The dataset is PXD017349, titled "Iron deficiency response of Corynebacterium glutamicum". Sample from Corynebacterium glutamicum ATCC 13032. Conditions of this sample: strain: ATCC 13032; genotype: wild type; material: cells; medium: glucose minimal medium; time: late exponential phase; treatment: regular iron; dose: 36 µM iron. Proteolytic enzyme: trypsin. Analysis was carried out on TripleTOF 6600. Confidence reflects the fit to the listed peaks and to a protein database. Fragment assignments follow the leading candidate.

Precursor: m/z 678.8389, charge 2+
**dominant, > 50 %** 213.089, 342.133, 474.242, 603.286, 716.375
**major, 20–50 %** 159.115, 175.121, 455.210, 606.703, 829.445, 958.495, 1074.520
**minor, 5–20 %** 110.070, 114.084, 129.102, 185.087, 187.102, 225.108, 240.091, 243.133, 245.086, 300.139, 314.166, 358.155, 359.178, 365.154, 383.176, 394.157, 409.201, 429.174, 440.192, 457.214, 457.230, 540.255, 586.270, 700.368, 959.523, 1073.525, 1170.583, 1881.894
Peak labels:
a2+: 159.115
y1+: 175.121
internal PD: 213.089
internal EL: 243.133
internal PDE: 342.133
y5-NH3+: 457.214
y5+: 474.242
y6+: 603.286
y7+: 716.375
y8+: 829.445
y9+: 958.495
y10+: 1073.525
y11+: 1170.583
Suggested sequence: SVPDELIEGGNAR
Confidence in the match: almost certain
Mods: none; Chemical formula: C56H93N17O22; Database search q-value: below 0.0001; Protein: DNA gyrase subunit B (gyrB, Q8NUD3); Protein positions: 176-188; Observed mass: 1355.663 Da